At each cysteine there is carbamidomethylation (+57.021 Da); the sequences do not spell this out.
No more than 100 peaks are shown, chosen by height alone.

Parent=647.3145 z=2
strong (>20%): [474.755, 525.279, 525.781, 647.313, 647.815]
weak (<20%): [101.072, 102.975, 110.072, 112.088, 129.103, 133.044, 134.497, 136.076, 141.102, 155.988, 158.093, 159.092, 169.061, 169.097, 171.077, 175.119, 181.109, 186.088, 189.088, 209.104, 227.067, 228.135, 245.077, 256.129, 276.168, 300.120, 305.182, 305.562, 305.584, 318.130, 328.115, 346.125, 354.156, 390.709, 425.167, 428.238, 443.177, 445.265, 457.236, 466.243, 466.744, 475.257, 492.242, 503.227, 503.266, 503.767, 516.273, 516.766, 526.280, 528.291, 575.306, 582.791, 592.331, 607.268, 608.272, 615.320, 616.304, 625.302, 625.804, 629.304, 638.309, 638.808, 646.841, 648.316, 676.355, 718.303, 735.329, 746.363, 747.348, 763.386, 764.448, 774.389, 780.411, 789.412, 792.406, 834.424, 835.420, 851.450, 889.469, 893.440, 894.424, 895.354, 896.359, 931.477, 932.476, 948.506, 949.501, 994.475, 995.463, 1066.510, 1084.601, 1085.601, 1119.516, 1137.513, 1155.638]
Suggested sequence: [+42.0106]-SDTPASTFGGRR (firm)
Molecular formula: C53H84N18O20
Theoretical neutral mass: 1292.6109 Da
Matched intensity: 76%
Bond coverage: 8 of 11
Protein: Coagulation factor XIII A chain (F13a1, Q8BH61)
Residues: 2-13
Peak assignments:
- y1, 175.119
- y4, 445.265
- y5, 592.331
- y7, 780.411
- y7^2, 390.709
- y8, 851.450
- y9, 948.506
- y9^2, 474.755
- y10^2, 525.279
- y11^2, 582.791
- b2, 245.077
- b3, 346.125
- b4, 443.177
- b11, 1119.516
- y1-17, 158.093
- y4-17, 428.238
- y5-17, 575.306
- y6-17, 676.355
- y7-17, 763.386
- y8-17, 834.424
- y9-17, 931.477
- y9-17^2, 466.243
- y10-18^2, 516.273
- y10-17^2, 516.766
- b2-18, 227.067
- b3-18, 328.115
- b4-18, 425.167
- a3, 318.130
- precursor-18^2, 638.309
- precursor^2, 647.313
- PA-28 internal, 141.102
- PA internal, 169.097
- ST-18 internal, 171.077
- ST internal, 189.088
- PAS internal, 256.129
- immonium R-17, 112.088
- y9-17^2 13C, 466.744
- y9^2 13C, 475.257
- y10^2 13C, 525.781
- y10^2 13C2, 526.280
- precursor-18^2 13C, 638.808
- precursor^2 13C, 647.815
- precursor^2 13C2, 648.316
- y8-17 13C, 835.420
- y9-17 13C, 932.476
- y9 13C, 949.501

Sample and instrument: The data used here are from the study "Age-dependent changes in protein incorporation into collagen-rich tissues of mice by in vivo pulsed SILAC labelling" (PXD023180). Origin (species): Mus musculus. Conditions of this sample: treatment: pulsed SILAC heavy lysine diet. Enzyme: trypsin. Method used for fragmentation: HCD.